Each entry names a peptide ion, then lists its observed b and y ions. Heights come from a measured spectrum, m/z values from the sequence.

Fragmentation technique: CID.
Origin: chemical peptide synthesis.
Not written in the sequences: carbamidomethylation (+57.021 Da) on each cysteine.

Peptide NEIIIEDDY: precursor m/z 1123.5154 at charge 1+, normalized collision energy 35
357.177,135 b3
412.135,11 y3
470.261,231 b4
541.178,27 y4
583.345,171 b5
654.262,151 y5
712.388,137 b6
767.346,105 y6
827.415,107 b7
880.430,53 y7
942.441,1000 b8
1009.472,8 y8

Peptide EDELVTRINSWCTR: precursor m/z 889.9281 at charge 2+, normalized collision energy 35
276.167,5 y2
374.119,13 b3
422.214,1 b7 2+
436.197,12 y3
468.721,1 y7 2+
487.203,7 b4
546.772,7 y8 2+
579.293,1 b10 2+
586.272,10 b5
597.296,10 y9 2+
622.277,18 y4
646.830,10 y10 2+
672.333,2 b11 2+
687.320,4 b6
703.372,188 y11 2+
709.309,30 y5
767.893,1000 y12 2+
802.872,2 b13 2+
823.352,61 y6
825.407,135 y13 2+
843.421,23 b7
936.436,67 y7
956.505,10 b8
1070.548,21 b9
1092.537,2 y8
1157.580,14 b10
1193.584,3 y9
1292.653,1 y10
1343.659,24 b11
1405.737,1 y11
1503.690,10 b12
1604.737,16 b13
1649.806,1 y13

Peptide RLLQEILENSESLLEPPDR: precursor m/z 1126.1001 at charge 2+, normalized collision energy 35
383.277,13 b3
387.199,17 y3
484.251,879 y4
511.335,24 b4
528.272,5 y9 2+
555.319,8 b9 2+
571.788,9 y10 2+
613.294,67 y5
640.378,94 b5
663.357,3 b11 2+
693.331,3 y12 2+
726.378,37 y6
749.873,10 y13 2+
753.462,41 b6
763.415,21 b13 2+
806.415,9 y14 2+
839.462,42 y7
866.546,51 b7
870.936,11 y15 2+
884.478,21 b15 2+
926.494,278 y8
933.004,7 b16 2+
981.531,19 b17 2+
991.507,14 y17 2+
995.588,273 b8
1055.537,67 y9
1109.631,230 b9
1142.569,28 y10
1196.663,50 b10
1256.612,187 y11
1325.706,229 b11
1385.654,41 y12
1412.738,39 b12
1498.738,80 y13
1525.822,41 b13
1611.822,123 y14
1638.906,80 b14
1740.865,140 y15
1767.949,1000 b15
1865.001,8 b16
1868.924,7 y16
1962.054,2 b17
1982.008,11 y17

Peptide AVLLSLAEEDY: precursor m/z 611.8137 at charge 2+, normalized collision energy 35
182.081,62 y1
284.197,208 b3
297.108,159 y2
397.281,314 b4
426.151,288 y3
484.313,218 b5
555.193,857 y4
597.397,998 b6
626.230,1000 y5
668.434,646 b7
739.314,404 y6
797.477,448 b8
826.346,720 y7
926.519,300 b9
939.431,193 y8
1041.546,416 b10
1052.515,16 y9